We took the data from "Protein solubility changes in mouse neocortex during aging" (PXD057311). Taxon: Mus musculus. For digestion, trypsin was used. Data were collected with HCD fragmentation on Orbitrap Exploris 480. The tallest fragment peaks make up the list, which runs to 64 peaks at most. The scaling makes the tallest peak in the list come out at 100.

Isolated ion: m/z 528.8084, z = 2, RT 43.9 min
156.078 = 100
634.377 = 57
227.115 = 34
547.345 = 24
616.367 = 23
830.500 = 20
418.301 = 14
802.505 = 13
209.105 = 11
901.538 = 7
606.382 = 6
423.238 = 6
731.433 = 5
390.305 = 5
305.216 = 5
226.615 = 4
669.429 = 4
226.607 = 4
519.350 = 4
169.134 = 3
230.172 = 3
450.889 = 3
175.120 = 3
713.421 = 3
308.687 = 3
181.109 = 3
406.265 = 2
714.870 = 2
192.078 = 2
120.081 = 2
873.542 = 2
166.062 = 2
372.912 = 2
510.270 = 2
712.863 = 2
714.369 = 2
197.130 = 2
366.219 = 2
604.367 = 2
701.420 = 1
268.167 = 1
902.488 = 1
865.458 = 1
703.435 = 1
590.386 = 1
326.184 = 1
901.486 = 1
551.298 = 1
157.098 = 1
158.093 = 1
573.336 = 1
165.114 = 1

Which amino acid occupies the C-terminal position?
Histidine, H.

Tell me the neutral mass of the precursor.
Evaluating 2 × (m/z − 1.00728) gives 1055.602 Da.

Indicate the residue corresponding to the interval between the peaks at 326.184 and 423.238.
Taking the difference yields 97.054, in agreement with proline (P), residue mass 97.053.

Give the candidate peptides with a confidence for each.
[TMTpro]-LESPVAH
Confidence: very high

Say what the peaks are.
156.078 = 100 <y1>
634.377 = 57 <b3>
227.115 = 34 <y2>
547.345 = 24 <b2>
616.367 = 23 <b3-H2O>
830.500 = 20 <b5>
418.301 = 14 <b1>
802.505 = 13 <a5>
209.105 = 11 <y2-H2O>
901.538 = 7 <b6>
606.382 = 6 <a3>
423.238 = 6 <y4>
731.433 = 5 <b4>
390.305 = 5 <a1>
305.216 = 5 <tag ion>
226.615 = 4 <?>
669.429 = 4 <?>
226.607 = 4 <?>
519.350 = 4 <a2>
169.134 = 3 <PV-CO internal>
230.172 = 3 <?>
450.889 = 3 <?>
175.120 = 3 <?>
713.421 = 3 <b4-H2O>
308.687 = 3 <?>
181.109 = 3 <?>
406.265 = 2 <?>
714.870 = 2 <?>
192.078 = 2 <?>
120.081 = 2 <?>
873.542 = 2 <a6>
166.062 = 2 <?>
372.912 = 2 <?>
510.270 = 2 <y5>
712.863 = 2 <?>
714.369 = 2 <?>
197.130 = 2 <PV internal>
366.219 = 2 <?>
604.367 = 2 <?>
701.420 = 1 <?>
268.167 = 1 <PVA internal>
902.488 = 1 <?>
865.458 = 1 <?>
703.435 = 1 <a4>
590.386 = 1 <?>
326.184 = 1 <y3>
901.486 = 1 <?>
551.298 = 1 <?>
157.098 = 1 <?>
158.093 = 1 <?>
573.336 = 1 <?>
165.114 = 1 <?>

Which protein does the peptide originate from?
E3 ubiquitin-protein ligase synoviolin (Syvn1, Q9DBY1), residues 606 to 612.

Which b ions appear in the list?
b1, b2, b3, b4, b5 and b6.